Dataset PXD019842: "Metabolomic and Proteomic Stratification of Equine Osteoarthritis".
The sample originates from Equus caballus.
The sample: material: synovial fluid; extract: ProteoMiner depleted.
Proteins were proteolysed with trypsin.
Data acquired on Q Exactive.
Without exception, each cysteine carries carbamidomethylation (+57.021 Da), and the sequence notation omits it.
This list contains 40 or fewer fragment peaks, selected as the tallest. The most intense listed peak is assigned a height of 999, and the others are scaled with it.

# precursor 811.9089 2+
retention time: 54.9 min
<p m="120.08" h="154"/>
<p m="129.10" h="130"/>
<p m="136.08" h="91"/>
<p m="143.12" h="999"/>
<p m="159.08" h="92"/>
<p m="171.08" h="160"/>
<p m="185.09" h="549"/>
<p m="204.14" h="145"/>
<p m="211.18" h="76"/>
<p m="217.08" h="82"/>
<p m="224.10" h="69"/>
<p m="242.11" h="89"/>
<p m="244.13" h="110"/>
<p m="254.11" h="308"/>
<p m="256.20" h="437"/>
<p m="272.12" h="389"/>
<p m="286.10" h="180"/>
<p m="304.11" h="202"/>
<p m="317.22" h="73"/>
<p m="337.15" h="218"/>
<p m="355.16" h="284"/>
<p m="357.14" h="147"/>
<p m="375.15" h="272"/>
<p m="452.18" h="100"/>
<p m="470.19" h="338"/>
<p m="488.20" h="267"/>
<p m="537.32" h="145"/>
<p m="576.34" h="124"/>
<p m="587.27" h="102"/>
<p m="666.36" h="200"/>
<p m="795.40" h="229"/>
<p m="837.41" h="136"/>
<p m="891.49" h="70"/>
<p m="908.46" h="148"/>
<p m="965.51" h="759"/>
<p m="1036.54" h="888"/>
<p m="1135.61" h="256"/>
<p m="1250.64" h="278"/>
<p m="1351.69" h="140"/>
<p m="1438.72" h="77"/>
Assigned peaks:
537.32 y4
666.36 y5 +E
795.40 y6 +E
965.51 y8 +GL
1036.54 y9 +A
1135.61 y10 +V
1250.64 y11 +D
1351.69 y12 +T
1438.72 y13 +S
185.09 b2 +(ac)-AA
272.12 b3 +S
488.20 b5 +TD
587.27 b6 +V
129.10 y1-H2O
254.11 b3-H2O
355.16 b4-H2O
470.19 b5-H2O
244.13 a3
159.08 int AS
217.08 int TD
286.10 int STD-H2O
304.11 int STD
375.15 int ASTD
120.08 imm(F)
Candidate: (ac)-AASTDVAGLEESFRK, 0.99
Mods: acetylation on the N-terminus
Calculated monoisotopic mass: 1621.7948 Da
Precursor error: +5.2 ppm
Matched intensity: 68%
Backbone bonds with an ion: 9 of 14
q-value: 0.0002
Protein match: Tubulin polymerization-promoting protein family member 3 (TPPP3, A0A9L0T629)
Residues: 56-70
Species: Equus caballus
Neutral mass: 1621.803 Da